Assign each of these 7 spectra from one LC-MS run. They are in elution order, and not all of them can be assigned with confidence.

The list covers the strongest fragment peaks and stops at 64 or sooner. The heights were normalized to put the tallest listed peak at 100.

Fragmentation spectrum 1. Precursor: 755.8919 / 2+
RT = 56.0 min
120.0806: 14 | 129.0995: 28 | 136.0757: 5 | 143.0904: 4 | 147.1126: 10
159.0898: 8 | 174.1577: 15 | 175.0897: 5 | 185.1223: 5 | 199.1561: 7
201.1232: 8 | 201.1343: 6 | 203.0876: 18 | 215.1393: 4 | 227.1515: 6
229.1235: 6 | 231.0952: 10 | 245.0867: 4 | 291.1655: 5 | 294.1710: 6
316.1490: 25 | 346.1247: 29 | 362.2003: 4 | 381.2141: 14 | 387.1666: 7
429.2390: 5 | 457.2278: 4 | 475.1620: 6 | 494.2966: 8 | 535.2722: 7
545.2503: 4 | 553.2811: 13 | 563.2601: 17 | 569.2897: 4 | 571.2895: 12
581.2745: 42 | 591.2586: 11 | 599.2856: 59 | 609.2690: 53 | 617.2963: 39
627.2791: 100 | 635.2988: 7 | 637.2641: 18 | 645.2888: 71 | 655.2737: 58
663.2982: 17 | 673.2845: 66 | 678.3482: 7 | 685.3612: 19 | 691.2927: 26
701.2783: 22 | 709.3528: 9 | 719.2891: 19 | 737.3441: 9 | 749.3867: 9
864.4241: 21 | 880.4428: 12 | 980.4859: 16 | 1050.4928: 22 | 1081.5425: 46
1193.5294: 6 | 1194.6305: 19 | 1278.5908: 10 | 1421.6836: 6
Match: SDILTDEEILSFK selected as M+1
Chance of being right: 0.80
Lower-ranked matches: something unlisted, probability 0.20
Fragment annotation:
120.0806: 14 <immonium F> | 129.0995: 28 <?> | 136.0757: 5 <?> | 143.0904: 4 <?> | 147.1126: 10 <y1>
159.0898: 8 <?> | 174.1577: 15 <?> | 175.0897: 5 <?> | 185.1223: 5 <?> | 199.1561: 7 <?>
201.1232: 8 <?> | 201.1343: 6 <?> | 203.0876: 18 <?> | 215.1393: 4 <?> | 227.1515: 6 <?>
229.1235: 6 <?> | 231.0952: 10 <?> | 245.0867: 4 <?> | 291.1655: 5 <?> | 294.1710: 6 <?>
316.1490: 25 <b3> | 346.1247: 29 <?> | 362.2003: 4 <?> | 381.2141: 14 <y3> | 387.1666: 7 <?>
429.2390: 5 <b4> | 457.2278: 4 <?> | 475.1620: 6 <?> | 494.2966: 8 <y4> | 535.2722: 7 <?>
545.2503: 4 <?> | 553.2811: 13 <?> | 563.2601: 17 <?> | 569.2897: 4 <?> | 571.2895: 12 <?>
581.2745: 42 <?> | 591.2586: 11 <?> | 599.2856: 59 <?> | 609.2690: 53 <?> | 617.2963: 39 <?>
627.2791: 100 <?> | 635.2988: 7 <?> | 637.2641: 18 <?> | 645.2888: 71 <?> | 655.2737: 58 <?>
663.2982: 17 <?> | 673.2845: 66 <?> | 678.3482: 7 <?> | 685.3612: 19 <?> | 691.2927: 26 <?>
701.2783: 22 <?> | 709.3528: 9 <?> | 719.2891: 19 <?> | 737.3441: 9 <?> | 749.3867: 9 <?>
864.4241: 21 <?> | 880.4428: 12 <?> | 980.4859: 16 <y8> | 1050.4928: 22 <?> | 1081.5425: 46 <y9>
1193.5294: 6 <?> | 1194.6305: 19 <y10> | 1278.5908: 10 <?> | 1421.6836: 6 <?>

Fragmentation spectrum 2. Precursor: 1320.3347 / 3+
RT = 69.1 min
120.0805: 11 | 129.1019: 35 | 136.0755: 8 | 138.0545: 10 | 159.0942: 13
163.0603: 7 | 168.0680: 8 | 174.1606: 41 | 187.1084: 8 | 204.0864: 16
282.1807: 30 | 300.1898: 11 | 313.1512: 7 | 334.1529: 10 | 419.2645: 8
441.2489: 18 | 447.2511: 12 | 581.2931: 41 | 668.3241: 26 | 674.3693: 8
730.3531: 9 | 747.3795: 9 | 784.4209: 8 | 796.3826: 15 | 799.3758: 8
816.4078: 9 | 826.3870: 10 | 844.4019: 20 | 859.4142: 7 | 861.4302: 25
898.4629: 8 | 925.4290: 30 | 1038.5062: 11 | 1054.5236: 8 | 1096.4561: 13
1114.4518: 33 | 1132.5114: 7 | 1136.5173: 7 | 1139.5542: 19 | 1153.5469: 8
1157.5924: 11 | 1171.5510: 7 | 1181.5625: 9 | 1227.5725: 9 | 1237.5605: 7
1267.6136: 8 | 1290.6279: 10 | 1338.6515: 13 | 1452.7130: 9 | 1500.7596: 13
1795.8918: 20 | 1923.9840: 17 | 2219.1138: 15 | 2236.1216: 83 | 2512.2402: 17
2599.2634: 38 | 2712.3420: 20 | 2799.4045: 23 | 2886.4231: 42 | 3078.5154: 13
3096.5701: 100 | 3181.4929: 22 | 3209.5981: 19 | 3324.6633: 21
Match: VSIFWNNPISSLSFEPSQKPVFNAQTIEQSPSYSK selected as M+2
Chance of being right: 0.99
Molecular formula: C181H270N44O56
Bonds covered: 22 of 34
Fragment annotation:
120.0805: 11 <immonium F> | 129.1019: 35 <y1-H2O> | 136.0755: 8 <immonium Y> | 138.0545: 10 <?> | 159.0942: 13 <immonium W>
163.0603: 7 <?> | 168.0680: 8 <?> | 174.1606: 41 <?> | 187.1084: 8 <b2> | 204.0864: 16 <?>
282.1807: 30 <b3-H2O> | 300.1898: 11 <b3> | 313.1512: 7 <int(PSQ)> | 334.1529: 10 <int(FW)> | 419.2645: 8 <?>
441.2489: 18 <int(PSQK)> | 447.2511: 12 <?> | 581.2931: 41 <y5> | 668.3241: 26 <y6> | 674.3693: 8 <?>
730.3531: 9 <b6-NH3> | 747.3795: 9 <b6> | 784.4209: 8 <?> | 796.3826: 15 <y7> | 799.3758: 8 <?>
816.4078: 9 <?> | 826.3870: 10 <?> | 844.4019: 20 <b7-NH3> | 859.4142: 7 <?> | 861.4302: 25 <b7>
898.4629: 8 <y16++> | 925.4290: 30 <y8> | 1038.5062: 11 <y9> | 1054.5236: 8 <b9-NH3> | 1096.4561: 13 <?>
1114.4518: 33 <?> | 1132.5114: 7 <?> | 1136.5173: 7 <?> | 1139.5542: 19 <y10> | 1153.5469: 8 <?>
1157.5924: 11 <?> | 1171.5510: 7 <?> | 1181.5625: 9 <?> | 1227.5725: 9 <?> | 1237.5605: 7 <?>
1267.6136: 8 <y11> | 1290.6279: 10 <?> | 1338.6515: 13 <y12> | 1452.7130: 9 <y13> | 1500.7596: 13 <?>
1795.8918: 20 <y16> | 1923.9840: 17 <y17> | 2219.1138: 15 <y20-NH3> | 2236.1216: 83 <y20> | 2512.2402: 17 <y22>
2599.2634: 38 <y23> | 2712.3420: 20 <y24> | 2799.4045: 23 <y25> | 2886.4231: 42 <y26> | 3078.5154: 13 <y28-H2O>
3096.5701: 100 <y28> | 3181.4929: 22 <?> | 3209.5981: 19 <?> | 3324.6633: 21 <y30>

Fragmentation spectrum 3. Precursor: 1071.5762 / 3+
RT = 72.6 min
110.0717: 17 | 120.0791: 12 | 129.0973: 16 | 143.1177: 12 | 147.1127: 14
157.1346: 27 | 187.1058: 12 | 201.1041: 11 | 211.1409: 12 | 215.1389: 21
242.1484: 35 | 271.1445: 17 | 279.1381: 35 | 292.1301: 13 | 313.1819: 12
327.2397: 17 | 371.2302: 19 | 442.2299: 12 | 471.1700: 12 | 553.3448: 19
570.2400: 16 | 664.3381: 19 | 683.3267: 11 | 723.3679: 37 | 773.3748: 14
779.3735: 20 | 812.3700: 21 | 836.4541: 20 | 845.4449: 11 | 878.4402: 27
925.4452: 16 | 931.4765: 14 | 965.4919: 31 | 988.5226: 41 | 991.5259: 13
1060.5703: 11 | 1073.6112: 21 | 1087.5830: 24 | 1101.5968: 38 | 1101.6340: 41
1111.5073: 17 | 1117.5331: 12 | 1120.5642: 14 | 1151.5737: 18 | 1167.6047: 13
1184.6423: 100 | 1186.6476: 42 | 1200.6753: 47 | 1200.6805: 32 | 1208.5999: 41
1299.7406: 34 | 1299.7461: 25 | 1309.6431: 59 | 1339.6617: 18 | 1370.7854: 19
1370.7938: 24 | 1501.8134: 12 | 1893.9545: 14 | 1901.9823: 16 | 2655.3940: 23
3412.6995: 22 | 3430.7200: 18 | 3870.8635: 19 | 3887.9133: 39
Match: LPLVGGHEGAGVVVAKGENVTNFEIGDYAGIK selected as M+2
Chance of being right: 0.85
Lower-ranked matches: something unlisted, probability 0.15
Molecular formula: C144H228N38O45
Bonds covered: 9 of 31
Fragment annotation:
110.0717: 17 <immonium H> | 120.0791: 12 <immonium F> | 129.0973: 16 <?> | 143.1177: 12 <?> | 147.1127: 14 <y1>
157.1346: 27 <?> | 187.1058: 12 <?> | 201.1041: 11 <?> | 211.1409: 12 <b2> | 215.1389: 21 <?>
242.1484: 35 <int(AGI)> | 271.1445: 17 <?> | 279.1381: 35 <?> | 292.1301: 13 <int(YAG)> | 313.1819: 12 <?>
327.2397: 17 <?> | 371.2302: 19 <y4-NH3> | 442.2299: 12 <?> | 471.1700: 12 <?> | 553.3448: 19 <?>
570.2400: 16 <?> | 664.3381: 19 <y12++> | 683.3267: 11 <?> | 723.3679: 37 <y7> | 773.3748: 14 <?>
779.3735: 20 <?> | 812.3700: 21 <?> | 836.4541: 20 <y8> | 845.4449: 11 <?> | 878.4402: 27 <?>
925.4452: 16 <?> | 931.4765: 14 <?> | 965.4919: 31 <y9> | 988.5226: 41 <b11> | 991.5259: 13 <?>
1060.5703: 11 <?> | 1073.6112: 21 <?> | 1087.5830: 24 <b12> | 1101.5968: 38 <?> | 1101.6340: 41 <?>
1111.5073: 17 <?> | 1117.5331: 12 <?> | 1120.5642: 14 <?> | 1151.5737: 18 <?> | 1167.6047: 13 <y23-NH3++>
1184.6423: 100 <?> | 1186.6476: 42 <b13> | 1200.6753: 47 <?> | 1200.6805: 32 <?> | 1208.5999: 41 <y11-H2O>
1299.7406: 34 <?> | 1299.7461: 25 <?> | 1309.6431: 59 <y12-H2O> | 1339.6617: 18 <?> | 1370.7854: 19 <?>
1370.7938: 24 <?> | 1501.8134: 12 <?> | 1893.9545: 14 <?> | 1901.9823: 16 <?> | 2655.3940: 23 <?>
3412.6995: 22 <?> | 3430.7200: 18 <?> | 3870.8635: 19 <?> | 3887.9133: 39 <?>

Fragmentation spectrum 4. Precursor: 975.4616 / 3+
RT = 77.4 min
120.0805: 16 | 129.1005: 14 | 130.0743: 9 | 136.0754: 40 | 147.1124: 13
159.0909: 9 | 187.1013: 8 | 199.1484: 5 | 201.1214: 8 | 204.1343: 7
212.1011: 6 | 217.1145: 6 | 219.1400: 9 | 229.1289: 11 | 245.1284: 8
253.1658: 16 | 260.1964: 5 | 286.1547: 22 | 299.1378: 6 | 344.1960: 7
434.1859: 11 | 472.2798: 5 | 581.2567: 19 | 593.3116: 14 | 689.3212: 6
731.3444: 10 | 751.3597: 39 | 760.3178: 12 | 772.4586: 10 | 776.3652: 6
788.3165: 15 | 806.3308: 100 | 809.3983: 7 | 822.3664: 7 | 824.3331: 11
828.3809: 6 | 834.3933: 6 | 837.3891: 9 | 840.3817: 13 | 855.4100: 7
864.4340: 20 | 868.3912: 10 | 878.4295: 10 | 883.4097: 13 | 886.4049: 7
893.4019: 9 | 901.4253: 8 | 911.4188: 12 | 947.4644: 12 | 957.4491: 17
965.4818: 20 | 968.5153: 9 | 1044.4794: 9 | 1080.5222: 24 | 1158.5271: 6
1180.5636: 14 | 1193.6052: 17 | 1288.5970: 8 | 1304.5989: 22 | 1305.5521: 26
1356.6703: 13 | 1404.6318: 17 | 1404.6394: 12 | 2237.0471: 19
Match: VWLSFTHDGDM[Oxidation]VYYLDTIGLFDDGK selected as M+1
Chance of being right: 0.90
Molecular formula: C135H191N29O42S
Bonds covered: 14 of 24
Fragment annotation:
120.0805: 16 <immonium F> | 129.1005: 14 <y1-H2O> | 130.0743: 9 <?> | 136.0754: 40 <immonium Y> | 147.1124: 13 <y1>
159.0909: 9 <immonium W> | 187.1013: 8 <?> | 199.1484: 5 <?> | 201.1214: 8 <?> | 204.1343: 7 <y2>
212.1011: 6 <?> | 217.1145: 6 <?> | 219.1400: 9 <?> | 229.1289: 11 <?> | 245.1284: 8 <?>
253.1658: 16 <?> | 260.1964: 5 <?> | 286.1547: 22 <b2> | 299.1378: 6 <?> | 344.1960: 7 <?>
434.1859: 11 <y4> | 472.2798: 5 <?> | 581.2567: 19 <y5> | 593.3116: 14 <?> | 689.3212: 6 <?>
731.3444: 10 <?> | 751.3597: 39 <y7> | 760.3178: 12 <?> | 772.4586: 10 <?> | 776.3652: 6 <?>
788.3165: 15 <?> | 806.3308: 100 <?> | 809.3983: 7 <?> | 822.3664: 7 <?> | 824.3331: 11 <?>
828.3809: 6 <?> | 834.3933: 6 <?> | 837.3891: 9 <?> | 840.3817: 13 <?> | 855.4100: 7 <?>
864.4340: 20 <y8> | 868.3912: 10 <?> | 878.4295: 10 <?> | 883.4097: 13 <y15++> | 886.4049: 7 <?>
893.4019: 9 <?> | 901.4253: 8 <?> | 911.4188: 12 <?> | 947.4644: 12 <?> | 957.4491: 17 <?>
965.4818: 20 <y9> | 968.5153: 9 <?> | 1044.4794: 9 <?> | 1080.5222: 24 <y10> | 1158.5271: 6 <b10>
1180.5636: 14 <?> | 1193.6052: 17 <y11> | 1288.5970: 8 <?> | 1304.5989: 22 <?> | 1305.5521: 26 <b11>
1356.6703: 13 <y12> | 1404.6318: 17 <b12> | 1404.6394: 12 <?> | 2237.0471: 19 <?>

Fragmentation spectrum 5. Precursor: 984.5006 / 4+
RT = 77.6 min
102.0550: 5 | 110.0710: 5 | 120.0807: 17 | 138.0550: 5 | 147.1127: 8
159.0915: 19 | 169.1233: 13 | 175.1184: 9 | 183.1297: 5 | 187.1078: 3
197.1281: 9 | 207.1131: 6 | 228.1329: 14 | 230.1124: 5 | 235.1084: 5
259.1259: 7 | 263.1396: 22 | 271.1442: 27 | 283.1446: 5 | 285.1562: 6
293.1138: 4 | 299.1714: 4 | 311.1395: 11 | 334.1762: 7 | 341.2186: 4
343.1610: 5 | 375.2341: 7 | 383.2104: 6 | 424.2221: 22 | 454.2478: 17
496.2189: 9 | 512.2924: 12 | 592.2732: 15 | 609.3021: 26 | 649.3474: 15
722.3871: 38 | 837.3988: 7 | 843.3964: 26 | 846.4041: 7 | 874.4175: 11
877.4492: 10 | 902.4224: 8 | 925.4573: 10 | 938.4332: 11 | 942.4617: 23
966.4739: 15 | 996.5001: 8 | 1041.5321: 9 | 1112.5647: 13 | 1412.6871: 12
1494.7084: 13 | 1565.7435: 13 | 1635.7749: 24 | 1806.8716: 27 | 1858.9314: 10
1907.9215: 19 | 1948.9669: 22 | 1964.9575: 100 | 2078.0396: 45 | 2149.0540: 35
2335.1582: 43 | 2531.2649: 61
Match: VQDWTNVVVAYEPVWAIGTGLAATAEDAQDIHHSIR selected as M+2
Chance of being right: 0.85
Lower-ranked matches: VQDWTNVVVAYEPVWAIGTGLAATAEDAQ[Deamidated]DIHHSIR selected as M+1, probability 0.05
The extra dalton could be deamidation or an isotope peak.
Molecular formula: C176H266N48O55
Bonds covered: 11 of 35
Fragment annotation under the best match:
102.0550: 5 <immonium E> | 110.0710: 5 <immonium H> | 120.0807: 17 <?> | 138.0550: 5 <?> | 147.1127: 8 <?>
159.0915: 19 <immonium W> | 169.1233: 13 <?> | 175.1184: 9 <y1> | 183.1297: 5 <?> | 187.1078: 3 <?>
197.1281: 9 <?> | 207.1131: 6 <?> | 228.1329: 14 <b2> | 230.1124: 5 <?> | 235.1084: 5 <?>
259.1259: 7 <?> | 263.1396: 22 <?> | 271.1442: 27 <?> | 283.1446: 5 <?> | 285.1562: 6 <?>
293.1138: 4 <?> | 299.1714: 4 <?> | 311.1395: 11 <?> | 334.1762: 7 <?> | 341.2186: 4 <?>
343.1610: 5 <b3> | 375.2341: 7 <y3> | 383.2104: 6 <?> | 424.2221: 22 <?> | 454.2478: 17 <?>
496.2189: 9 <?> | 512.2924: 12 <y4> | 592.2732: 15 <?> | 609.3021: 26 <?> | 649.3474: 15 <y5>
722.3871: 38 <?> | 837.3988: 7 <?> | 843.3964: 26 <b7> | 846.4041: 7 <?> | 874.4175: 11 <?>
877.4492: 10 <y7> | 902.4224: 8 <?> | 925.4573: 10 <?> | 938.4332: 11 <?> | 942.4617: 23 <b8>
966.4739: 15 <?> | 996.5001: 8 <?> | 1041.5321: 9 <b9> | 1112.5647: 13 <b10> | 1412.6871: 12 <?>
1494.7084: 13 <?> | 1565.7435: 13 <?> | 1635.7749: 24 <?> | 1806.8716: 27 <?> | 1858.9314: 10 <?>
1907.9215: 19 <?> | 1948.9669: 22 <?> | 1964.9575: 100 <?> | 2078.0396: 45 <?> | 2149.0540: 35 <?>
2335.1582: 43 <?> | 2531.2649: 61 <?>

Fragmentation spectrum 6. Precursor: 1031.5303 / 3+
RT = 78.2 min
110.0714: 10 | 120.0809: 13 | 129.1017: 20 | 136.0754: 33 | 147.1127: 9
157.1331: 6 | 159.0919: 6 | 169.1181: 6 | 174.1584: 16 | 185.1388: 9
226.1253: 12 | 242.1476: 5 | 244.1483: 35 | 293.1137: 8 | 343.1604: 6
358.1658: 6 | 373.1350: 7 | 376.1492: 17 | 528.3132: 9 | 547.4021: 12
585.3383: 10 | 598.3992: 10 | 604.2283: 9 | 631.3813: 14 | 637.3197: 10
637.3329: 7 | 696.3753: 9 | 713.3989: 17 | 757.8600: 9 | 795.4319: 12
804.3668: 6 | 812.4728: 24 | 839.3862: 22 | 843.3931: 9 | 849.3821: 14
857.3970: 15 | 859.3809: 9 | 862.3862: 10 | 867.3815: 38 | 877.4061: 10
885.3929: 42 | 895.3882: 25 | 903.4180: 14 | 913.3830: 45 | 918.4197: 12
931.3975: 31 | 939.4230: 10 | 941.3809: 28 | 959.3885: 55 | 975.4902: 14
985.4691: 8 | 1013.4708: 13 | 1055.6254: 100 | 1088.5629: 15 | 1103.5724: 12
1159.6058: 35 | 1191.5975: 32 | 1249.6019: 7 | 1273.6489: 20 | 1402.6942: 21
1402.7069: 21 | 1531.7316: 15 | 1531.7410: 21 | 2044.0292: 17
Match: AILDAIHD[Dehydrated]GSLANEEYETLPIFNLQVPK
Chance of being right: 0.15
Lower-ranked matches: AILD[Dehydrated]AIHDGSLANEEYETLPIFNLQVPK, probability 0.15; AILDAIHDGS[Dehydrated]LANEEYETLPIFNLQVPK, probability 0.10; something unlisted, probability 0.60
The doubt is over which residue is modified.
Fragment annotation under the best match:
110.0714: 10 <immonium H> | 120.0809: 13 <immonium F> | 129.1017: 20 <y1-H2O> | 136.0754: 33 <immonium Y> | 147.1127: 9 <y1>
157.1331: 6 <a2> | 159.0919: 6 <?> | 169.1181: 6 <?> | 174.1584: 16 <?> | 185.1388: 9 <?>
226.1253: 12 <?> | 242.1476: 5 <?> | 244.1483: 35 <?> | 293.1137: 8 <?> | 343.1604: 6 <?>
358.1658: 6 <?> | 373.1350: 7 <int(NEE)> | 376.1492: 17 <?> | 528.3132: 9 <y9++> | 547.4021: 12 <?>
585.3383: 10 <int(PIFNL)> | 598.3992: 10 <?> | 604.2283: 9 <?> | 631.3813: 14 <?> | 637.3197: 10 <?>
637.3329: 7 <b13++> | 696.3753: 9 <?> | 713.3989: 17 <int(PIFNLQ)> | 757.8600: 9 <b15-NH3++> | 795.4319: 12 <?>
804.3668: 6 <?> | 812.4728: 24 <?> | 839.3862: 22 <b16-NH3++> | 843.3931: 9 <?> | 849.3821: 14 <?>
857.3970: 15 <?> | 859.3809: 9 <?> | 862.3862: 10 <?> | 867.3815: 38 <?> | 877.4061: 10 <?>
885.3929: 42 <?> | 895.3882: 25 <?> | 903.4180: 14 <b17-H2O++> | 913.3830: 45 <?> | 918.4197: 12 <?>
931.3975: 31 <?> | 939.4230: 10 <?> | 941.3809: 28 <?> | 959.3885: 55 <?> | 975.4902: 14 <b10>
985.4691: 8 <?> | 1013.4708: 13 <?> | 1055.6254: 100 <y9> | 1088.5629: 15 <b11> | 1103.5724: 12 <?>
1159.6058: 35 <b12> | 1191.5975: 32 <?> | 1249.6019: 7 <?> | 1273.6489: 20 <b13> | 1402.6942: 21 <b14>
1402.7069: 21 <?> | 1531.7316: 15 <?> | 1531.7410: 21 <b15> | 2044.0292: 17 <?>

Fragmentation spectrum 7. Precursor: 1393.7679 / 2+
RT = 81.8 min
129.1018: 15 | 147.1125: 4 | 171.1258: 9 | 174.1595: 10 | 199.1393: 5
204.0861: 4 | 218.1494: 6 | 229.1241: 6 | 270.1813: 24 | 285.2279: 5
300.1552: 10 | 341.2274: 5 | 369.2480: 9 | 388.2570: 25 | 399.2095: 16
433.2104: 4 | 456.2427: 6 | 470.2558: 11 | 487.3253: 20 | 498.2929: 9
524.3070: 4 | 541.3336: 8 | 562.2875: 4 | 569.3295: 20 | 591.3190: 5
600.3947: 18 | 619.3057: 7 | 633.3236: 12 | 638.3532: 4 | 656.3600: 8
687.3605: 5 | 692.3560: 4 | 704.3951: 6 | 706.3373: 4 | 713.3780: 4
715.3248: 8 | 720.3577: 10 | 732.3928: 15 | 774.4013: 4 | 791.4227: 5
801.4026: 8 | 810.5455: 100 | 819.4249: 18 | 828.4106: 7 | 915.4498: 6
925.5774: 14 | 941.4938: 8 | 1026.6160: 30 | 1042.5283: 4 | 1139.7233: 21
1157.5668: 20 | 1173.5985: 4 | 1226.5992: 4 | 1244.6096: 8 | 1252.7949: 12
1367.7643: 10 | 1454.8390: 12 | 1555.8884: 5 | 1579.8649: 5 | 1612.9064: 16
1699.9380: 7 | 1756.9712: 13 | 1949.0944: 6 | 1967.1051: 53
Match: GIVVEAYSPLGSGTSDIITDPIIVGLAK selected as M+1
Chance of being right: 0.99
Molecular formula: C126H209N29O41
Bonds covered: 20 of 27
Fragment annotation:
129.1018: 15 <y1-H2O> | 147.1125: 4 <y1> | 171.1258: 9 <?> | 174.1595: 10 <?> | 199.1393: 5 <?>
204.0861: 4 <?> | 218.1494: 6 <y2> | 229.1241: 6 <?> | 270.1813: 24 <b3> | 285.2279: 5 <?>
300.1552: 10 <int(VEA)> | 341.2274: 5 <?> | 369.2480: 9 <b4> | 388.2570: 25 <y4> | 399.2095: 16 <?>
433.2104: 4 <?> | 456.2427: 6 <?> | 470.2558: 11 <?> | 487.3253: 20 <y5> | 498.2929: 9 <b5>
524.3070: 4 <?> | 541.3336: 8 <a6> | 562.2875: 4 <?> | 569.3295: 20 <b6> | 591.3190: 5 <?>
600.3947: 18 <?> | 619.3057: 7 <?> | 633.3236: 12 <?> | 638.3532: 4 <?> | 656.3600: 8 <?>
687.3605: 5 <?> | 692.3560: 4 <?> | 704.3951: 6 <a7> | 706.3373: 4 <?> | 713.3780: 4 <?>
715.3248: 8 <?> | 720.3577: 10 <?> | 732.3928: 15 <b7> | 774.4013: 4 <?> | 791.4227: 5 <?>
801.4026: 8 <b8-H2O> | 810.5455: 100 <y8> | 819.4249: 18 <b8> | 828.4106: 7 <?> | 915.4498: 6 <?>
925.5774: 14 <y9> | 941.4938: 8 <?> | 1026.6160: 30 <y10> | 1042.5283: 4 <?> | 1139.7233: 21 <y11>
1157.5668: 20 <?> | 1173.5985: 4 <b12> | 1226.5992: 4 <?> | 1244.6096: 8 <?> | 1252.7949: 12 <y12>
1367.7643: 10 <?> | 1454.8390: 12 <y14> | 1555.8884: 5 <y15> | 1579.8649: 5 <?> | 1612.9064: 16 <y16>
1699.9380: 7 <y17> | 1756.9712: 13 <y18> | 1949.0944: 6 <y20-H2O> | 1967.1051: 53 <y20>

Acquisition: The proteins were cleaved with trypsin.